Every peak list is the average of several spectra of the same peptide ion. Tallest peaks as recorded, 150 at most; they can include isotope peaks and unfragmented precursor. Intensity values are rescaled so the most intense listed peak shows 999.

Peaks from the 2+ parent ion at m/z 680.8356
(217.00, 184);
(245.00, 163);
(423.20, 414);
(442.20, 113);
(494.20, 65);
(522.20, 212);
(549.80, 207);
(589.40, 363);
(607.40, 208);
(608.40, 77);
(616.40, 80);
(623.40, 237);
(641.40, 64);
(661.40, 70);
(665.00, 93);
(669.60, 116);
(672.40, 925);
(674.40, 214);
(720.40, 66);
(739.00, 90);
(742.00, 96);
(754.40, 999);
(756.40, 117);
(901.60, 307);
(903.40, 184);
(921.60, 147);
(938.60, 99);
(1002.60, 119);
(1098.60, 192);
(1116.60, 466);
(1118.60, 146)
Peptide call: MINTFMTVFEK (firm)
Elemental formula: C62H97N13O17S2; Intensity explained: 67%; Backbone bonds with an ion: 7 of 10; Residues whose order the peaks leave open: M1-I2, F9-K11
Peak labels: y6 at 754.40 | y9 at 1116.60 | y3 at 423.20 | b5-H2O at 589.40 | y7 at 901.60 | y5 at 623.40 | y4 at 522.20 | b5 at 607.40 | y9-H2O^2+ at 549.80 | y9-H2O at 1098.60 | a2 at 217.00 | b2 at 245.00 | b8-NH3 at 921.60 | y8 at 1002.60 | b4-H2O at 442.20 | b8 at 938.60 | b5 iso1 at 608.40 | b6-H2O at 720.40

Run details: Source organism: Danio rerio. The spectra were recorded with CID fragmentation. Expect fragment mass errors of up to 0.5 m/z.